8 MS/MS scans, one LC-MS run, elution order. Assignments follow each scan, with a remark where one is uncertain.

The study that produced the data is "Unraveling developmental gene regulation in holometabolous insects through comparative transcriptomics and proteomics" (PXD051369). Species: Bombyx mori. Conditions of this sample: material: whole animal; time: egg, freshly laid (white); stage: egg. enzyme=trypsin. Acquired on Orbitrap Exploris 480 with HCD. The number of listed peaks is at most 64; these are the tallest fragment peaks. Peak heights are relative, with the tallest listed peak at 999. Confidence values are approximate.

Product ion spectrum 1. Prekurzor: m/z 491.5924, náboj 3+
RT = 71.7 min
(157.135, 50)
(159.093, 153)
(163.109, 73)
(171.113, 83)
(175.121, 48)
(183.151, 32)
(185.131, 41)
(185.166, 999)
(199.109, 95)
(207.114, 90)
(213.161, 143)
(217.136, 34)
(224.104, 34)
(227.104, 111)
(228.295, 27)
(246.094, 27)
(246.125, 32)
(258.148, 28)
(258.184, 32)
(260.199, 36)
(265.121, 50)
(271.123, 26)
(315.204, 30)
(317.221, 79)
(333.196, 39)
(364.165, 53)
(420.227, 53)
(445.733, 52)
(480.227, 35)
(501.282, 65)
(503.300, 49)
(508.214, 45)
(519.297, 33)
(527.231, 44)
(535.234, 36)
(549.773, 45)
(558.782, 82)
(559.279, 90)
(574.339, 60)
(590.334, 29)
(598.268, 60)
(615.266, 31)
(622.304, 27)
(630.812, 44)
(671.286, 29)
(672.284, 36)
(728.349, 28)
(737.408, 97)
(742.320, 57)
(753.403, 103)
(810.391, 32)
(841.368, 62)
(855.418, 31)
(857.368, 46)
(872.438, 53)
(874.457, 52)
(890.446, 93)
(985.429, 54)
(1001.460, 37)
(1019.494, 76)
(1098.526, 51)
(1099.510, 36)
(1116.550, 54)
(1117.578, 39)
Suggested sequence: VIGSPEH[+15.9949]YAWGIK
Probability correct: 40%
Runners-up: VIGSPEHYAW[+15.9949]GIK (35%)
Too few site-determining ions to place the modification firmly.
Measured neutral mass: 1471.755 Da
Annotated peaks (top candidate):
| m/z | ion |
|---|---|
| 159.093 | imm. W |
| 171.113 | int IG |
| 185.166 | a2 |
| 199.109 | int PE-28 |
| 213.161 | b2 |
| 227.104 | int PE |
| 258.148 | int IGS |
| 260.199 | y2 |
| 317.221 | y3 |
| 445.733 | y7^2 |
| 503.300 | y4 |
| 549.773 | y9-18^2 |
| 558.782 | y9^2 |
| 559.279 | y9^2+i |
| 574.339 | y5 |
| 622.304 | y11-17^2 |
| 630.812 | y11^2 |
| 737.408 | y6 |
| 890.446 | y7 |
| 1019.494 | y8 |
| 1116.550 | y9 |

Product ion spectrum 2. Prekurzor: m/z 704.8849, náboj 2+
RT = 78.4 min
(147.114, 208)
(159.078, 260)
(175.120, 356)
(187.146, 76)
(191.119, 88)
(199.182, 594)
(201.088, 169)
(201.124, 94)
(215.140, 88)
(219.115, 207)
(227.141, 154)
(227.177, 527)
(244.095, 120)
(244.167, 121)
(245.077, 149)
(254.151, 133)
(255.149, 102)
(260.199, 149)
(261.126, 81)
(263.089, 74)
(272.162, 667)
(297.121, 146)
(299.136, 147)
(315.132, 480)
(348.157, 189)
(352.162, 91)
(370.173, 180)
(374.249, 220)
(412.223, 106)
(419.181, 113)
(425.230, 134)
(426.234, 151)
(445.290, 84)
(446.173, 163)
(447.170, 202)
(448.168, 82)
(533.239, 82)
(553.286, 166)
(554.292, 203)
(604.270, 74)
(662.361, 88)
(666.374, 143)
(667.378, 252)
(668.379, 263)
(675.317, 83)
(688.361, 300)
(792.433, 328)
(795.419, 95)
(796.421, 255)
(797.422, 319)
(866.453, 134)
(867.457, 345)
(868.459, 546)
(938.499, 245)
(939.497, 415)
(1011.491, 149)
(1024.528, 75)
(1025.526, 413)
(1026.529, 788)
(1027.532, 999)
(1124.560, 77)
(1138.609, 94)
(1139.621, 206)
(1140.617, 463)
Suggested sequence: SAILSAAELQH[+15.9949]PR
Probability correct: 70%
Runners-up: SAILSAAELQHP[+15.9949]R (5%)
Too few site-determining ions to place the modification firmly.
Measured neutral mass: 1407.755 Da
Annotated peaks (top candidate):
| m/z | ion |
|---|---|
| 159.078 | b2 |
| 175.120 | y1 |
| 244.167 | a3 |
| 254.151 | b3-18 |
| 255.149 | y2-17 |
| 272.162 | b3 |
| 425.230 | y3 |
| 553.286 | y4 |
| 666.374 | y5 |
| 795.419 | y6 |
| 866.453 | y7 |
| 1024.528 | y9 |

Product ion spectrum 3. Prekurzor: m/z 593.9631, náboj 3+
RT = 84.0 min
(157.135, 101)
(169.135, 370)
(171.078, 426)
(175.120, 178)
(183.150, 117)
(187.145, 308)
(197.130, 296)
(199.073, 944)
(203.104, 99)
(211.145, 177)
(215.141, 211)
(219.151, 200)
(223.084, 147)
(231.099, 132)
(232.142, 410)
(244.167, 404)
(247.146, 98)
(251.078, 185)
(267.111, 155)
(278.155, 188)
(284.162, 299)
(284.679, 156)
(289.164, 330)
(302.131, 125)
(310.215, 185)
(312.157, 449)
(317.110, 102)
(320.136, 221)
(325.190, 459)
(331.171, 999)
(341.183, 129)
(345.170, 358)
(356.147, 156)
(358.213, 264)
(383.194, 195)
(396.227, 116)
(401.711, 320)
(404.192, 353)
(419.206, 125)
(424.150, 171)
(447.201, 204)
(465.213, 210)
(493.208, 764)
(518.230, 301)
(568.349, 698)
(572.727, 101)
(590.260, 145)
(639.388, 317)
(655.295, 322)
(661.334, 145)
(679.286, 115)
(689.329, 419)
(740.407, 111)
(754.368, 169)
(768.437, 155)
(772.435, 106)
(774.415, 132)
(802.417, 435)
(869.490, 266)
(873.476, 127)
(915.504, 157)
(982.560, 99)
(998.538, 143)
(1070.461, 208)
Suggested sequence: [+26.0157]-DGLALTLSNDVHGNDGR
Probability correct: 85%
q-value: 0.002 | Measured neutral mass: 1778.867 Da
Annotated peaks:
| m/z | ion |
|---|---|
| 171.078 | a2 |
| 175.120 | y1 |
| 199.073 | b2 |
| 232.142 | y2 |
| 284.162 | a3 |
| 312.157 | b3 |
| 317.110 | int SND |
| 383.194 | b4 |
| 518.230 | y5 |
| 655.295 | y6 |
| 754.368 | y7 |
| 1070.461 | y10 |

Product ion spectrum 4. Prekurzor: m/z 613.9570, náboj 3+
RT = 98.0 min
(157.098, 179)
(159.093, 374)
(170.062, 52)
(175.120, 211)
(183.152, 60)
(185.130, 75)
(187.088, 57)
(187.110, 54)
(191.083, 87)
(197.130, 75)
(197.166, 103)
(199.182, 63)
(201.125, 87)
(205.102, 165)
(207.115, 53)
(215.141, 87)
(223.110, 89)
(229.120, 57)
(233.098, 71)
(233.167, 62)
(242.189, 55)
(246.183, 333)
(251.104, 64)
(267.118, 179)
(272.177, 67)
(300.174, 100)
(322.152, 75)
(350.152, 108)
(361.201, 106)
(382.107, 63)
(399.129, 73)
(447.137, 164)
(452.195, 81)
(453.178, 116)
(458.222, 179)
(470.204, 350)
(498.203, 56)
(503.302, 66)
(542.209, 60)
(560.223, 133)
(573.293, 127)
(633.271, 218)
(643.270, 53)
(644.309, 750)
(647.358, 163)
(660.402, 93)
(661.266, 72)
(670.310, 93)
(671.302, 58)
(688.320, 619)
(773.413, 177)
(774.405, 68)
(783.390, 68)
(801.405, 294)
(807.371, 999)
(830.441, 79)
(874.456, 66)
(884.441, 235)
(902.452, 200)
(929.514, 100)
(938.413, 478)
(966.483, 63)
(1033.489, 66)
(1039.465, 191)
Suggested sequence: KITDDDLTMYWD[-18.0106]DVK
Probability correct: 45%
Runners-up: KITDDDLTMYWDD[-18.0106]VK (45%)
Too few site-determining ions to place the modification firmly.
Measured neutral mass: 1838.849 Da
Annotated peaks (top candidate):
| m/z | ion |
|---|---|
| 159.093 | imm. W |
| 197.130 | int IT-18 |
| 201.125 | int DL-28 |
| 205.102 | int TM-28 |
| 215.141 | int IT |
| 229.120 | int DL |
| 233.098 | int TM |
| 242.189 | b2 |
| 246.183 | y2 |
| 350.152 | int YW |
| 399.129 | int WD[-18.0106]D |
| 447.137 | int TDDD |
| 458.222 | y4 |
| 498.203 | int WD[-18.0106]DV |
| 573.293 | b5 |
| 644.309 | y5 |
| 670.310 | b6-18 |
| 688.320 | b6 |
| 773.413 | a7 |
| 783.390 | b7-18 |
| 801.405 | b7 |
| 807.371 | y6 |
| 874.456 | a8 |
| 884.441 | b8-18 |
| 902.452 | b8 |
| 938.413 | y7 |
| 1033.489 | b9 |
| 1039.465 | y8 |

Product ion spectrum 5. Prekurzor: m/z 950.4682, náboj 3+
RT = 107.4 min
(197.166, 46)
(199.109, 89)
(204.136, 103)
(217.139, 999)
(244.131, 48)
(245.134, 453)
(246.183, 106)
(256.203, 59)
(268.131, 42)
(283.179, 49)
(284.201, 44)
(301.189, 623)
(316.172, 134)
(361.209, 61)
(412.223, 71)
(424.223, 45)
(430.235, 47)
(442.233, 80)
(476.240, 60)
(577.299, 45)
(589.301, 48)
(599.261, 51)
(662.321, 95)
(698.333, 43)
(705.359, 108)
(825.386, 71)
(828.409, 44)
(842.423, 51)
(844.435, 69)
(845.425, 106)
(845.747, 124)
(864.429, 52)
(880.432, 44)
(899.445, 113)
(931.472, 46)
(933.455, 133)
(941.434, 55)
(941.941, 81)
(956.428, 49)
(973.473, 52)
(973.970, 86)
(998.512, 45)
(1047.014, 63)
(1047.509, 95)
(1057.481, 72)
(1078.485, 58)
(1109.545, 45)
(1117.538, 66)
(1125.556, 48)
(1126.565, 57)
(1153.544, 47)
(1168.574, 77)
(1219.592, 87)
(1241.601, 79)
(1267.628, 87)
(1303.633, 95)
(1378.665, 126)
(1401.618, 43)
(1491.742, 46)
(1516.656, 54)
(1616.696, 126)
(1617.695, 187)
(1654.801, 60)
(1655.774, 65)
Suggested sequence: MIAPTSK[+27.9949]FYQYIHDQVGHGAFEPGK
Probability correct: 85%
Source protein: Egg-specific protein (693022, Q17219) | Position in protein: 370-394 | Species: Bombyx mori | Measured neutral mass: 2848.383 Da
Annotated peaks:
| m/z | ion |
|---|---|
| 199.109 | int PT |
| 204.136 | y2 |
| 217.139 | a2 |
| 244.131 | int SK[+27.9949] |
| 245.134 | b2 |
| 283.179 | y3-18 |
| 301.189 | y3 |
| 316.172 | b3 |
| 412.223 | y4-18 |
| 430.235 | y4 |
| 442.233 | int PTSK[+27.9949] |
| 577.299 | y5 |
| 589.301 | b10-18^2 |
| 705.359 | y7 |
| 825.386 | y8-17 |
| 842.423 | y8 |
| 899.445 | y9 |
| 973.473 | y17^2 |
| 973.970 | y17^2+i |
| 998.512 | y10 |
| 1047.014 | y18^2 |
| 1047.509 | y18^2+i |
| 1109.545 | y11-17 |
| 1126.565 | y11 |
| 1168.574 | y20^2 |
| 1241.601 | y12 |
| 1267.628 | y22^2 |
| 1378.665 | y13 |
| 1491.742 | y14 |
| 1654.801 | y15 |

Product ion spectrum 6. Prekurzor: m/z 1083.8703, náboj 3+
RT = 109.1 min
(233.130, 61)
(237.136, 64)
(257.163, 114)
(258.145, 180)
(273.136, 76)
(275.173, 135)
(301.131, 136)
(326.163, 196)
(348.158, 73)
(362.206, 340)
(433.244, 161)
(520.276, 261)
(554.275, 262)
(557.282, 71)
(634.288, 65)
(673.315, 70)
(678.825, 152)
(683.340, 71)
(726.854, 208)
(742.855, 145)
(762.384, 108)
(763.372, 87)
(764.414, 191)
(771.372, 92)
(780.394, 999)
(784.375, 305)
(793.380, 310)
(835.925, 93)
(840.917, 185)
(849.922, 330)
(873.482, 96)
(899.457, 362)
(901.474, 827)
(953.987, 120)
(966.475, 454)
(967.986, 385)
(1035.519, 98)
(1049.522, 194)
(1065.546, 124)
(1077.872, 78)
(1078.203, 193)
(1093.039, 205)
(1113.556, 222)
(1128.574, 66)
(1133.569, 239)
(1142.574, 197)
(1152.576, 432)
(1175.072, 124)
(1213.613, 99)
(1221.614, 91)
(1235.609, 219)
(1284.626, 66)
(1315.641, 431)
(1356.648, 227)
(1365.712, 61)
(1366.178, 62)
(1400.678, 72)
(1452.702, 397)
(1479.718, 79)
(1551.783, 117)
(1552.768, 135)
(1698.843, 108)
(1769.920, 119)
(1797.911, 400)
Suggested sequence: FRVEPLHPDQDQTLVHYSVWPYSASQK plus a sodium ion in place of a proton (+21.982 Da), site not determined
Probability correct: 90%
Measured neutral mass: 3248.589 Da
Annotated peaks:
| m/z | ion |
|---|---|
| 237.136 | int VH |
| 257.163 | y2-18 |
| 258.145 | y2-17 |
| 273.136 | int HY-28 |
| 275.173 | y2 |
| 301.131 | int HY |
| 326.163 | b5^2 |
| 348.158 | int VE[+21.9819]P |
| 362.206 | y3 |
| 433.244 | y4 |
| 520.276 | y5 |
| 554.275 | b4 |
| 557.282 | b9^2 |
| 634.288 | int PYSASQ |
| 678.825 | b11^2 |
| 683.340 | y6 |
| 726.854 | y12^2 |
| 742.855 | b12^2 |
| 762.384 | y7-18 |
| 763.372 | y7-17 |
| 764.414 | b6 |
| 780.394 | y7 |
| 784.375 | b13-18^2 |
| 793.380 | b13^2 |
| 840.917 | b14-18^2 |
| 849.922 | b14^2 |
| 873.482 | a7 |
| 899.457 | b15^2 |
| 901.474 | b7 |
| 966.475 | y8 |
| 967.986 | b16^2 |
| 1049.522 | b17^2 |
| 1065.546 | y9 |
| 1077.872 | parent-18^3 |
| 1078.203 | parent-17^3 |
| 1093.039 | b18^2 |
| 1113.556 | b9 |
| 1133.569 | b19-18^2 |
| 1142.574 | b19^2 |
| 1152.576 | y10 |
| 1175.072 | y20^2 |
| 1235.609 | b20^2 |
| 1315.641 | y11 |
| 1356.648 | b11 |
| 1400.678 | b23-17^2 |
| 1452.702 | y12 |
| 1479.718 | b25-17^2 |
| 1551.783 | y13 |
| 1698.843 | b14 |
| 1769.920 | a15 |
| 1797.911 | b15 |

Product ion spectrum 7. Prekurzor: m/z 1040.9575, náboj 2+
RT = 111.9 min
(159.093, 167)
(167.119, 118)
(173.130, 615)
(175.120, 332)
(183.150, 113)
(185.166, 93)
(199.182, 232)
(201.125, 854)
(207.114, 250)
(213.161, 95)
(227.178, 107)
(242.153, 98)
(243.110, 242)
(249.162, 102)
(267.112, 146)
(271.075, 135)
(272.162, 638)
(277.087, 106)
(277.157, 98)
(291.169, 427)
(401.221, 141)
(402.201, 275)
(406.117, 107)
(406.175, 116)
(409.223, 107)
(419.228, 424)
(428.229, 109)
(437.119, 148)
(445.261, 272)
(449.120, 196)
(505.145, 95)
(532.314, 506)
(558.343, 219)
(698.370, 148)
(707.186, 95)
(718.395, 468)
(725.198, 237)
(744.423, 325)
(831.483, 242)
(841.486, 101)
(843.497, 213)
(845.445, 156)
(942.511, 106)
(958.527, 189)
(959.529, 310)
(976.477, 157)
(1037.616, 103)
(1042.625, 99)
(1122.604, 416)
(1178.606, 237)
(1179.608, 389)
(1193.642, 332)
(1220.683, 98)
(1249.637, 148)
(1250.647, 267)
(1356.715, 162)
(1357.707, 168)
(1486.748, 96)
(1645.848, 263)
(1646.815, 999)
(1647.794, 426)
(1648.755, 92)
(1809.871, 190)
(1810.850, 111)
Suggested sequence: [+43.0058]-MNC[+57.0215]M[+15.9949]EYAYQLWLQGSK
Probability correct: 60%
Runners-up: [+43.0058]-M[+15.9949]NC[+57.0215]MEYAYQLWLQGSK (10%)
Too few site-determining ions to place the modification firmly.
Measured neutral mass: 2079.900 Da
Annotated peaks (top candidate):
| m/z | ion |
|---|---|
| 159.093 | imm. W |
| 291.169 | y3 |
| 401.221 | y4-18 |
| 402.201 | y4-17 |
| 419.228 | y4 |
| 437.119 | int C[+57.0215]M[+15.9949]E |
| 532.314 | y5 |
| 718.395 | y6 |
| 831.483 | y7 |
| 942.511 | y8-17 |
| 1122.604 | y9 |
| 1193.642 | y10 |
| 1356.715 | y11 |
| 1357.707 | y11+i |

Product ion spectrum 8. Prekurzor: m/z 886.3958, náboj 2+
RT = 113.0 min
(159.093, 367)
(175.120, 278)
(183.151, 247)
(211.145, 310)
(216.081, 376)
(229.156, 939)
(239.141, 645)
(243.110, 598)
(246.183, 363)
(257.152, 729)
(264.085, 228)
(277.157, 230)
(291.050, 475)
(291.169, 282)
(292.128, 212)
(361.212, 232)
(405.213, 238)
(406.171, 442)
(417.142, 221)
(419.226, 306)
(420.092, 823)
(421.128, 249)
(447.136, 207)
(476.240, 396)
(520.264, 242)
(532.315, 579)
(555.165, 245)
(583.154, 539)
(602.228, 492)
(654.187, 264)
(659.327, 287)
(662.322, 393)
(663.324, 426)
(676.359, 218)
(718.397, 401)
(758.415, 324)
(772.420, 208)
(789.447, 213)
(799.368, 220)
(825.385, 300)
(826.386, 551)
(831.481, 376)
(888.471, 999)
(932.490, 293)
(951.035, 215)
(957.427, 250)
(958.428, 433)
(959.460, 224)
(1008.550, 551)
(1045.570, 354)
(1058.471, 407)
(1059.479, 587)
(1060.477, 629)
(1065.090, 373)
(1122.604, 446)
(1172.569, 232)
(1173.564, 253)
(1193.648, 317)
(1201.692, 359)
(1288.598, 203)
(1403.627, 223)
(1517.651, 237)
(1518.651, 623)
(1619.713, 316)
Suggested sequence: [+42.0106]-ITDDDLTMYWDDVK
Probability correct: 90%
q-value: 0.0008 | Measured neutral mass: 1770.777 Da
Annotated peaks:
| m/z | ion |
|---|---|
| 159.093 | imm. W |
| 229.156 | a2 |
| 239.141 | b2-18 |
| 246.183 | y2 |
| 257.152 | b2 |
| 361.212 | y3 |
| 417.142 | int WDD |
| 447.136 | int TDDD |
| 476.240 | y4 |
| 662.322 | y5 |
| 825.385 | y6 |